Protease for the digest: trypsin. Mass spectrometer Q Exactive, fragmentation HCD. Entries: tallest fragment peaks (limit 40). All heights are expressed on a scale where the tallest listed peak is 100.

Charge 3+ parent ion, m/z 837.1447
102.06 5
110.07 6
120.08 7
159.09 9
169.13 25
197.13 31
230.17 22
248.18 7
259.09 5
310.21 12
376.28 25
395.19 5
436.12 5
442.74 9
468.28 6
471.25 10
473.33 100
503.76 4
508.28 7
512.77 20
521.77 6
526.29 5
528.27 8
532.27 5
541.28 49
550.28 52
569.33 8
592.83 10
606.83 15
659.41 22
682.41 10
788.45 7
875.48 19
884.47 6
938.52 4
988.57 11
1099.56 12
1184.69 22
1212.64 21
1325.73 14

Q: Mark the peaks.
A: 376.28 = y1 +K(+229.16), 473.33 = y2 +P, 659.41 = y3 +W, 788.45 = y4 +E, 875.48 = y5 +S, 988.57 = y6 +L, 1184.69 = y8 +PV, 468.28 = b2 +(+229.16)-TH, 569.33 = b3 +T, 682.41 = b4 +L, 884.47 = b6 +SD, 442.74 = b6^2, 471.25 = b7^2 +G, 521.77 = b8^2 +T, 1099.56 = b9 +G, 550.28 = b9^2, 1212.64 = b10 +L, 606.83 = b10^2, 1325.73 = b11 +I, 512.77 = b8-H2O^2, 541.28 = b9-H2O^2, 169.13 = int(PV-CO), 197.13 = int(PV), 310.21 = int(IPV), 526.29 = int(PVLSE), 102.06 = Imm-E, 110.07 = Imm-H, 159.09 = Imm-W, 230.17 = tag ion

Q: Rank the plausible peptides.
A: (+229.16)-THTLSDGTGLIPVLSEWPK(+229.16)
Probability correct: 0.99
Runners-up: -

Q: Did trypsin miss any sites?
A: Zero.

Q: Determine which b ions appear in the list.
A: b2, b3, b4, b6, b7, b8, b9, b10 and b11.

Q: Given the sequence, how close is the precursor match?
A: Error +5.1 ppm vs. calculated m/z 837.1404.

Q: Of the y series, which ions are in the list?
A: y1, y2, y3, y4, y5, y6 and y8.